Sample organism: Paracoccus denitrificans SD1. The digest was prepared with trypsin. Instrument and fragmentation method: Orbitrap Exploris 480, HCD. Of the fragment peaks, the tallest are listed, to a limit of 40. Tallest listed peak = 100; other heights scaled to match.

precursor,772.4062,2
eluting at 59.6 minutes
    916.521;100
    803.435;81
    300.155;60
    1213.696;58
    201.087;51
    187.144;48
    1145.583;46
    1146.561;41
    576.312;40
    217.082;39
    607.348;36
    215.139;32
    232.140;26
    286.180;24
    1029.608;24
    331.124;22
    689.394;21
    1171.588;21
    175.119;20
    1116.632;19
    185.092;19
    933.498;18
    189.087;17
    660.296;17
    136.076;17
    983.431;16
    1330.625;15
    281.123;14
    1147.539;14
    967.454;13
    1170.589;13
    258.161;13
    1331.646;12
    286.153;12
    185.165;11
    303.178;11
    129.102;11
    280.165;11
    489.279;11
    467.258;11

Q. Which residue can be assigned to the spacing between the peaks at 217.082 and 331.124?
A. They sit 114.042 apart, and that matches asparagine (N) (residue mass 114.043).

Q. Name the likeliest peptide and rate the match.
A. SENPSIINISSVAGR - near certain

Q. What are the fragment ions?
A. 175.119 -> y1+, 185.092 -> int PS, 189.087 -> a2+, 217.082 -> b2+, 232.140 -> y2+, 286.153 -> y3-NH3+, 303.178 -> y3+, 331.124 -> b3+, 489.279 -> y5+, 576.312 -> y6+, 607.348 -> y12++, 689.394 -> y7+, 803.435 -> y8+, 916.521 -> y9+, 1029.608 -> y10+, 1116.632 -> y11+, 1213.696 -> y12+

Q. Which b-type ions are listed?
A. b2 and b3.